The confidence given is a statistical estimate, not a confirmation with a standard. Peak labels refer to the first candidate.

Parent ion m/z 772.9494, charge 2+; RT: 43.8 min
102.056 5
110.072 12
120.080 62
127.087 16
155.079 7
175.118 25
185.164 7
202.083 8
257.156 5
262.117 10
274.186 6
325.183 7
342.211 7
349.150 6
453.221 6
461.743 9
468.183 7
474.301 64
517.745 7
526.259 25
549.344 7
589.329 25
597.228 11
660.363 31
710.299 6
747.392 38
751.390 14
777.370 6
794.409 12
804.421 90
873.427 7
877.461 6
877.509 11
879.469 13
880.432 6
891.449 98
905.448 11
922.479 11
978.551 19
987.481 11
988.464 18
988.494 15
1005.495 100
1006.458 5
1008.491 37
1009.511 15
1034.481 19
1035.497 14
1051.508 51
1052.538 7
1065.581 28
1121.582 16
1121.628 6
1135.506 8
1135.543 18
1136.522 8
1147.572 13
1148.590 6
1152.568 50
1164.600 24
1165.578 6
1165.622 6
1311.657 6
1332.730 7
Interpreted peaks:
* 877.509 = y9
* 978.551 = y10
* 1065.581 = y11
* 1332.730 = y14
* 549.344 = b6-H2O
* 185.164 = a2
Matches:
* IVGPLSTGSLTLASTK | 90%
Formula: C68H121N17O23
Mass error: +1.4 ppm
Backbone bonds with an ion: 4 of 15
Precursor neutral mass: 1543.884 Da
Stretches of unproven order: I1-V2, G3-L5, G8-K16

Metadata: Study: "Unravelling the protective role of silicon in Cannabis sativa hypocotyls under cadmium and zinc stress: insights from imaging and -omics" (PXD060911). Sample organism: Cannabis sativa. About 50 mg hypocotyl lysed (PreOmics iST), homogenized, sequentially extracted into 3 cell wall protein fractions, Bradford quantified, 50 µg digested (iST); nanoLC (Eksigent NanoLC-425) coupled to TripleTOF 6600+. Recorded for this sample: material: hypocotyl; treatment: cadmium + silicon. enzyme=trypsin. Measured on TripleTOF 6600 (CID).